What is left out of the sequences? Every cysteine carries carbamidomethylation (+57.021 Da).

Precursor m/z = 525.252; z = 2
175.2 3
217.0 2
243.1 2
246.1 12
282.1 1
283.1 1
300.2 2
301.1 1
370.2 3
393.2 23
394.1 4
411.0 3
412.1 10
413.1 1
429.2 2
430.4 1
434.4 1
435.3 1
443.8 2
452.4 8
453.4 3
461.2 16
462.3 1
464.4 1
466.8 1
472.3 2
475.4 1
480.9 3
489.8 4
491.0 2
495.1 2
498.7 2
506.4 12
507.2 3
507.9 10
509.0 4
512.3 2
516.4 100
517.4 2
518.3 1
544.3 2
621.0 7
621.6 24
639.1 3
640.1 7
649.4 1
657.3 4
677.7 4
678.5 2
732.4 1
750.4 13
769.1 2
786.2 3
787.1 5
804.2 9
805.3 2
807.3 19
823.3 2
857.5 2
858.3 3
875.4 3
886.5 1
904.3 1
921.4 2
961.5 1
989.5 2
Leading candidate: AGNGEDLFAR
Confidence in the match: confident, 99%
Alternatives: nothing close
Mods: none | Molecular formula: C44H68N14O16 | Calculated monoisotopic mass: 1048.4938 Da | Intensity explained: 67%
Assignments:
516.4,prec-H2O++
393.2,y(3)
807.3,y(7)
461.2,y(8)++
750.4,y(6)
506.4,y(4)
246.1,y(2)
412.1,b(5)-NH3
804.2,b(8)
394.1,y(3) isotope
489.8,y(9)++
657.3,b(7)
175.2,y(1)
507.2,y(4) isotope
786.2,b(8)-H2O
875.4,b(9)
858.3,b(9)-NH3
544.3,b(6)
857.5,b(9)-H2O
300.2,b(4)
429.2,b(5)
921.4,y(8)
243.1,b(3)
805.3,b(8) isotope
413.1,b(5)-NH3 isotope

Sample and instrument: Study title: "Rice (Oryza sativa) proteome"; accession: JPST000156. organism=Oryza sativa. Recorded for this sample: material: undifferentiated cultured cells; extract: tryptic digest; fraction: IEF fraction 1. Peptides were generated by digestion with trypsin. Instrument: LTQ Orbitrap. Fragment m/z values are accurate only to about 0.5.